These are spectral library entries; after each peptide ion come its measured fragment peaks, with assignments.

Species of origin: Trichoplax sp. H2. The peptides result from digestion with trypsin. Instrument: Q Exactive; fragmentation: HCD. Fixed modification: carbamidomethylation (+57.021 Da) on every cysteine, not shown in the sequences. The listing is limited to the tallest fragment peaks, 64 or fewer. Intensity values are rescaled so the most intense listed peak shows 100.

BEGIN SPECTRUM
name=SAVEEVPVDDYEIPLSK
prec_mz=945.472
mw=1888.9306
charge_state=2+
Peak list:
141.852; 4
144.733; 4
152.057; 4
159.076; 7 b2
175.119; 8
201.122; 4 internal LS
213.123; 6
213.811; 3
229.118; 24 internal VE
234.145; 8 y2
240.134; 5 b3-H2O
243.134; 6 internal EI
258.145; 27 b3
259.092; 20 internal EE
287.141; 4
312.156; 6 internal PVD
358.161; 30 internal VEE
359.239; 8
369.176; 15 b4-H2O
387.187; 19 b4
397.132; 4
399.151; 6
426.277; 6
427.183; 18 internal PVDD
444.281; 100 y4
474.187; 4
488.234; 5 a5
498.217; 17 b5-H2O
516.230; 47 b5
523.777; 6
565.732; 5
587.306; 7 a6
597.288; 5 b6-H2O
606.342; 4
615.296; 6 b6
719.289; 17 internal PVDDYE
720.408; 7
832.369; 27
849.483; 5
982.879; 4
1006.161; 5
1046.540; 18
1275.650; 79 y11
END SPECTRUM
Reliability: confident, 99%

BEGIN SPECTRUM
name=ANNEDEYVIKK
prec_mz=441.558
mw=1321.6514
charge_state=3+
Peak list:
69.071; 5
70.029; 5
70.066; 14
72.078; 2
72.081; 100 immonium V
72.085; 2
84.045; 11 immonium E-H2O
84.081; 28 immonium K-NH3
86.097; 68 immonium L/I
87.056; 12 immonium N
88.040; 10 immonium D
96.755; 2
101.071; 3
102.055; 15 immonium E
110.071; 12
112.087; 2
120.081; 3
129.102; 43 y1-H2O
130.087; 12 y1-NH3
136.076; 45 immonium Y
141.066; 13
143.118; 10
147.113; 17 y1
166.061; 2
166.086; 7
169.061; 11 b2-NH3
171.112; 4
173.128; 3
175.119; 9
183.112; 2
185.165; 4
186.087; 11 b2
187.144; 11
195.087; 6
212.066; 3
215.140; 2
216.099; 2 internal NE-CO
217.084; 2 internal ED-CO
222.087; 2
226.083; 2 internal NE-H2O
227.066; 2 internal ED-H2O
235.144; 2 internal YV-CO
239.113; 21
242.186; 6 internal IK
244.092; 3 internal NE
245.075; 2 internal ED
261.972; 7
263.139; 2 internal YV
275.207; 7 y2
308.133; 2
325.065; 2
340.124; 3
345.226; 7
361.041; 8
381.231; 4 y6-H2O++
388.292; 9 y3
423.161; 4
430.241; 11
487.361; 3 y4
494.237; 5
497.209; 2
501.741; 8
650.424; 2 y5
669.976; 2
END SPECTRUM
Reliability: confident, 99%